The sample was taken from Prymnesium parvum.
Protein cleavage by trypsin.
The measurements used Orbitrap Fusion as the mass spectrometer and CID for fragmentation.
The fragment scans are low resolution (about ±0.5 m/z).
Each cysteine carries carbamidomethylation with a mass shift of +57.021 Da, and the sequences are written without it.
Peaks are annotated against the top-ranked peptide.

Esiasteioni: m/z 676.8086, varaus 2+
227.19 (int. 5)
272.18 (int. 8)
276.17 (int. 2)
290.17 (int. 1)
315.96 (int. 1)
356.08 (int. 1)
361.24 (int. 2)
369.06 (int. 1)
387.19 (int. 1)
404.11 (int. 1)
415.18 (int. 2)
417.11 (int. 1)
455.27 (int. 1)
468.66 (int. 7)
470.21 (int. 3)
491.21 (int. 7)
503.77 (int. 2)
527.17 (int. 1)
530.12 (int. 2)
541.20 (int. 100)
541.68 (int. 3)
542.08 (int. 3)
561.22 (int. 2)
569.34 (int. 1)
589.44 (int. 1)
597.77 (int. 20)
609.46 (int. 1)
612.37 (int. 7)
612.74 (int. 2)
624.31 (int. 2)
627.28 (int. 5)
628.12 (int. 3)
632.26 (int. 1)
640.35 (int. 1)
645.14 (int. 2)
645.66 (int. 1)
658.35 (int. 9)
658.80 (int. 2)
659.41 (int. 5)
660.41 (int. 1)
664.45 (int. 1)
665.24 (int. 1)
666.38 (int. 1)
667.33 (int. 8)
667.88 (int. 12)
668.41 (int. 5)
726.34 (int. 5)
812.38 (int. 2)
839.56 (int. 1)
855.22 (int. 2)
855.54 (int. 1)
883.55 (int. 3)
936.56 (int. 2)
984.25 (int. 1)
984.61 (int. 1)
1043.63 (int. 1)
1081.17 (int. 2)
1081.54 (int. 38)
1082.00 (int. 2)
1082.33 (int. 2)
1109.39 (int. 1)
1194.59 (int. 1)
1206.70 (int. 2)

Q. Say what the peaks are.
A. 272.18 b3, 470.21 y3, 541.20 y4, 597.77 y10++, 624.31 y11-H2O++, 627.28 b6, 628.12 b6 isotope, 667.33 b7-NH3, 667.88 precursor-H2O++, 726.34 y6, 812.38 b8, 883.55 b9, 1081.54 y9

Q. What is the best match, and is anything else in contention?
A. {"SALPEEGQACYK": "99%"}

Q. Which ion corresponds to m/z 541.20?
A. Ion y4 is the peak at m/z 541.20: the last 4 residues (ACYK), charge 1+.

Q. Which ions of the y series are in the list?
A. y3, y4, y6, y9 and y10.

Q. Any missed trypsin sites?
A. None were missed.

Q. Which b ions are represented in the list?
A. b3, b6, b8 and b9.